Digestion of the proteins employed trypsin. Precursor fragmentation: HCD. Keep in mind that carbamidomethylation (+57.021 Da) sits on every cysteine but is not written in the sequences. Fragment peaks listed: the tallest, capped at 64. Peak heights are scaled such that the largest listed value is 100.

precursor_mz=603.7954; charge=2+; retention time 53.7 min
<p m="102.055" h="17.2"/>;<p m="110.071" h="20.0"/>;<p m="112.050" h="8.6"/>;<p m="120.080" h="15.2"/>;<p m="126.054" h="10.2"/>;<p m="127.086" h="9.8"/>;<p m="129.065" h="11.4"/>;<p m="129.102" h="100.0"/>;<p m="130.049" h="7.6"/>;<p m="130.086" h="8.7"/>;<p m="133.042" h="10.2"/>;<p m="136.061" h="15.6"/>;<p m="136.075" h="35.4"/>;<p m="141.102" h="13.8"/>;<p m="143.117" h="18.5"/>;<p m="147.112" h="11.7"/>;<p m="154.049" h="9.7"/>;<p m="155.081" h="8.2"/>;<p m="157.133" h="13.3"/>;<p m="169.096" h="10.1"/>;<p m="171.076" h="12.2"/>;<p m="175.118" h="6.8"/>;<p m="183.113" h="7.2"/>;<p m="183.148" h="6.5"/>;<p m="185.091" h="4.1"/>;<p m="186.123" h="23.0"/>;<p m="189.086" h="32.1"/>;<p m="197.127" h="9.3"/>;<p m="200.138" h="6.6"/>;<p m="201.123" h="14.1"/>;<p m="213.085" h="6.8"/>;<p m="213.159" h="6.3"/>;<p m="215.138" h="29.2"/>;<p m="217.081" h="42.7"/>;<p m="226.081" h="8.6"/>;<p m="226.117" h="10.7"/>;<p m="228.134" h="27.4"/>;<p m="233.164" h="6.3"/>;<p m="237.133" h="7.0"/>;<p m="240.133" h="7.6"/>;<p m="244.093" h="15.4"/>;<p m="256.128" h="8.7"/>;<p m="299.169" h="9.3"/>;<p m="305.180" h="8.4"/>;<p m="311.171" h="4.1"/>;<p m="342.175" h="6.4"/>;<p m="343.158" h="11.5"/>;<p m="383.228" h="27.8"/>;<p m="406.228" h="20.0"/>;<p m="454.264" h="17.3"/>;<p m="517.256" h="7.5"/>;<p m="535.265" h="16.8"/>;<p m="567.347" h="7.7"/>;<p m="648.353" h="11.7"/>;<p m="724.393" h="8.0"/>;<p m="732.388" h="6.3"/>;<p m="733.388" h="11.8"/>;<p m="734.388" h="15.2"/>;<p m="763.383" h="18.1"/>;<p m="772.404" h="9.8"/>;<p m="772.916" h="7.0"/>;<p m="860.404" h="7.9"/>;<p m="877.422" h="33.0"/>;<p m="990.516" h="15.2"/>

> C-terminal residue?
K = lysine.

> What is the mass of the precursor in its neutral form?
(m/z − 1.00728) × 2 = 1205.576 Da.

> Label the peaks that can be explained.
129.102  y1-H2O
217.081  b2
877.422  y8
189.086  a2
406.228  y4
763.383  y7
102.055  imm(E)
535.265  y5
990.516  y9
648.353  y6
147.112  y1
343.158  internal IND
130.086  y1-NH3
305.180  y3
860.404  y8-NH3
517.256  y5-H2O

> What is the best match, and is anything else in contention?
#1 SEINDIETGTK, probability 99%

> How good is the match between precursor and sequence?
That is an error of -1.1 ppm, since the calculated m/z is 603.7961.

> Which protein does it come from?
Uncharacterized protein YkzF (ykzF, O31697), residues 34 to 44.